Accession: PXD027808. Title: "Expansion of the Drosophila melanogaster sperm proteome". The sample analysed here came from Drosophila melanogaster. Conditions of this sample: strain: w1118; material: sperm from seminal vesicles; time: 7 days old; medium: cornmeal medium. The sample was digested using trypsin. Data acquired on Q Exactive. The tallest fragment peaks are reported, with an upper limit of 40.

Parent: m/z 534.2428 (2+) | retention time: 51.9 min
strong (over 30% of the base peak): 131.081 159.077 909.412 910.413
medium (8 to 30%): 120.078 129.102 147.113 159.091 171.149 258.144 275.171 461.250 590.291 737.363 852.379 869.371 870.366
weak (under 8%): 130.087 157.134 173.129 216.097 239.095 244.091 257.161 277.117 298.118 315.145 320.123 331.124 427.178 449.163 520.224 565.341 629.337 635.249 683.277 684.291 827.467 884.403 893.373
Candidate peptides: {"SAGDFEWQK": "very strong"}
Modifications: none
Chemical formula: C48H66N12O16
Precursor error: -0.9 ppm
Matched intensity: 67%
Bond coverage: 7 of 8
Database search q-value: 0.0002
From protein: Male fertility factor kl3 (kl-3, A8Y5B7)
Species: Drosophila melanogaster
Precursor neutral mass: 1066.471 Da
Assignments: a(2) 131.081, b(2) 159.077, y(7) 909.412, y(5) 737.363, y(3) 461.250, imm. F 120.078, y(2)-NH3 258.144, imm. W 159.091, y(1) 147.113, y(1)-H2O 129.102, y(6) 852.379, y(4) 590.291, y(2) 275.171, GDFE internal 449.163, b(3) 216.097, WQ internal 315.145, FE internal 277.117, y(1)-NH3 130.087, y(2)-H2O 257.161, b(4) 331.124, GDF internal 320.123, AGD internal 244.091